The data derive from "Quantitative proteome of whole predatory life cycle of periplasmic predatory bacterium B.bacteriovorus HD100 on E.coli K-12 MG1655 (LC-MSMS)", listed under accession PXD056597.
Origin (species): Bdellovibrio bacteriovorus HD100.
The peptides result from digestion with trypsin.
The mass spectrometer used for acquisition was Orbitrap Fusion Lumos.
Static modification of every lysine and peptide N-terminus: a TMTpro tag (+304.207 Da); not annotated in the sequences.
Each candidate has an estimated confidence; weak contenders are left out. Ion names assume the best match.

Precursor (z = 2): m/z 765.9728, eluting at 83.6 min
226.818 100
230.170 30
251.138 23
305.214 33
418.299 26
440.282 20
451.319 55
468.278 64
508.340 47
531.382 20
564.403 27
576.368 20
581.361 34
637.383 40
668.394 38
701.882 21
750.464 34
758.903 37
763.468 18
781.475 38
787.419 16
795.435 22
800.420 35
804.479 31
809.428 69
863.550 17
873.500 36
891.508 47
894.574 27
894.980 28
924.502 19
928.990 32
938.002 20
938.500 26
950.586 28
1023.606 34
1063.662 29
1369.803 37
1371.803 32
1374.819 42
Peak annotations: 451.319 (y1); 508.340 (y2); 637.383 (y3); 750.464 (y4); 863.550 (y5); 950.586 (y6); 1063.662 (y7); 468.278 (b1); 581.361 (b2); 668.394 (b3); 781.475 (b4); 1023.606 (b6); 763.468 (b4-H2O); 440.282 (a1); 305.214 (intact tag)
Rank 1: YLSLLEGK (99%)
Calculated mass: 1529.9314 Da | Precursor mass error: -0.2 ppm | Intensity explained: 39% | Bond coverage: 7 of 7 | From protein: Uncharacterized protein (Bd0391, Q6MQR9) | Protein's organism: Bdellovibrio bacteriovorus